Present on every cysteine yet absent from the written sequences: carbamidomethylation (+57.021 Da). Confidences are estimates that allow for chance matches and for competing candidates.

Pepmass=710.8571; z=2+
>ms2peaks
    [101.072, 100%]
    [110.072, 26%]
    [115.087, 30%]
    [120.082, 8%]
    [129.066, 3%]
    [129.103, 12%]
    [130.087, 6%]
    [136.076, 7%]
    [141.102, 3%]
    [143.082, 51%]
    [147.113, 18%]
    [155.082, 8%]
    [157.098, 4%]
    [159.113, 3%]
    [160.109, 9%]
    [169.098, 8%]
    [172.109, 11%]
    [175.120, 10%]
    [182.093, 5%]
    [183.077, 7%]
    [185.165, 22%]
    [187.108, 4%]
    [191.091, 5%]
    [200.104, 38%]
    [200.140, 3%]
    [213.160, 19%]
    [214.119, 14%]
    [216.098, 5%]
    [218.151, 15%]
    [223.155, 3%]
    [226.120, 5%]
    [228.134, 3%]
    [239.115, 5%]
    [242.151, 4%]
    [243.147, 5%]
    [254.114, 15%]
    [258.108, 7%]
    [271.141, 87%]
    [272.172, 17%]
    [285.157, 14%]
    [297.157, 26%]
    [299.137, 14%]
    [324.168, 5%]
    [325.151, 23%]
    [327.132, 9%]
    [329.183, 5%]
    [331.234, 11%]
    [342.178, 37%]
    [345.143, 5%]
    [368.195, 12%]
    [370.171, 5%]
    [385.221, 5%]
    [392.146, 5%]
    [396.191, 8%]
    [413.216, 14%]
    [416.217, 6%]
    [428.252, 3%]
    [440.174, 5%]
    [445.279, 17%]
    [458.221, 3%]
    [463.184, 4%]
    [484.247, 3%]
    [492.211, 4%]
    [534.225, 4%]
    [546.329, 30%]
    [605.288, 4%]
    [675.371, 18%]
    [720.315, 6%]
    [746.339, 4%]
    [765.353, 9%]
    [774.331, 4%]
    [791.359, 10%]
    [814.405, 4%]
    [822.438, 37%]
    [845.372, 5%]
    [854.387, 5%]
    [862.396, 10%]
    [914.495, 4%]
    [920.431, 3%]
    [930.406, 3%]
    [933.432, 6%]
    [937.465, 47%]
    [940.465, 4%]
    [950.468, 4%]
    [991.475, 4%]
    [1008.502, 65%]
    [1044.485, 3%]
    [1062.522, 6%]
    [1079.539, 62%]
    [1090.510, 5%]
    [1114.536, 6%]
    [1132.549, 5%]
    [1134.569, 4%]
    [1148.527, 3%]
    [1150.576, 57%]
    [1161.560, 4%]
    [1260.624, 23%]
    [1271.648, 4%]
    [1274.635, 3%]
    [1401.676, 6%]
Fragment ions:
147.11 y1
218.15 y2
331.23 y3
445.28 y4
546.33 y5
675.37 y6
822.44 y7
937.47 y8
1008.50 y9
1079.54 y10
1150.58 y11
143.08 b2
271.14 b3
342.18 b4
413.22 b5
129.10 y1-H2O
130.09 y1-NH3
200.14 y2-H2O
428.25 y4-NH3
920.43 y8-NH3
991.48 y9-NH3
1062.52 y10-NH3
1260.62 y12-H2O
254.11 b3-NH3
324.17 b4-H2O
325.15 b4-NH3
396.19 b5-NH3
115.09 a2
243.15 a3
385.22 a5
172.11 int(AQ-CO)
200.10 int(AQ)
214.12 int(AAA)
216.10 int(TN)
228.13 int(NL)
258.11 int(AAD)
327.13 int(ETN-H2O)
329.18 int(TNL)
345.14 int(ETN)
392.15 int(DFE)
463.18 int(ADFE)
492.21 int(FETN)
101.07 immonium Q
120.08 immonium F
Peptide call: AAQAAADFETNLAK (99%)
Formula: C61H97N17O22; From protein: Chromosome partition protein Smc (smc2, A0ABY3YY89); Species: Streptomyces rimosus; Measured neutral mass: 1419.700 Da

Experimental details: Sample: Streptomyces rimosus subsp. rimosus. Experimental condition: material: cells. The digesting enzyme was trypsin. Instrument | Q Exactive HF. Where isotope peaks gave a fragment's charge, it was converted to its singly charged m/z.